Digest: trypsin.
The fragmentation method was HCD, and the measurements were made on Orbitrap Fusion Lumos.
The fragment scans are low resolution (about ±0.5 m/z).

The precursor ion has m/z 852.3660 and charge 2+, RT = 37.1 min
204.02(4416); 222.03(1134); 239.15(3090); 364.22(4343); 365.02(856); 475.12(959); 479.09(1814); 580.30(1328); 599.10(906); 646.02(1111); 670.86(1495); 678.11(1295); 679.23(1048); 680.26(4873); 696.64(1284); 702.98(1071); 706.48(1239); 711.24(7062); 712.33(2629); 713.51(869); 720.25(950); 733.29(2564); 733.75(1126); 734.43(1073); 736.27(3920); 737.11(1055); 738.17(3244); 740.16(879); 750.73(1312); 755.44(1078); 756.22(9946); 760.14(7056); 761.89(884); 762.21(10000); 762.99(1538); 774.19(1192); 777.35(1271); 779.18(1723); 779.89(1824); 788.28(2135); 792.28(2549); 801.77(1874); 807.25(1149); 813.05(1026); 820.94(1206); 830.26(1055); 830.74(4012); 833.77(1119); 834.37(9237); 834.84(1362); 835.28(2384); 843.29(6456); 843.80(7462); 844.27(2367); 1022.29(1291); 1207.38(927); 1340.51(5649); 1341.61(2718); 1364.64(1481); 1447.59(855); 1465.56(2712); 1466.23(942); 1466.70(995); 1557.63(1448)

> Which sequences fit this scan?
THTGERPNAC[+57.0215]TDC[+57.0215]GK (very strong)

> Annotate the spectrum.
y2 +GK = 204.02, y3 +C[+57.0215] = 364.22, y4 +D = 479.09, y5 +T = 580.30, y6 +C[+57.0215] = 740.16, y9 +PNA = 1022.29, y12 +GER = 1364.64, y13 +T = 1465.56, y13 2+ = 733.29, y14 2+ +H = 801.77, b2 +TH = 239.15, b12 = 1340.51, b12 2+ = 670.86, b14 +C[+57.0215]G = 1557.63, y13-H2O = 1447.59, b11-H2O = 1207.38, b7 or b14 2+ = 779.18, precursor-H2O 2+ = 843.80, b12 iso1 = 1341.61

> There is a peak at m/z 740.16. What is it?
Peak at m/z 740.16, assigned y6: the last 6 residues (CTDCGK), charge 1+.

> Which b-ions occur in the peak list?
b2, b12 and b14.

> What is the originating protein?
Zinc finger protein 787 (Znf787, Q8BIF9), residues 87 to 101.

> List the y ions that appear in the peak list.
y2, y3, y4, y5, y6, y9, y12, y13 and y14.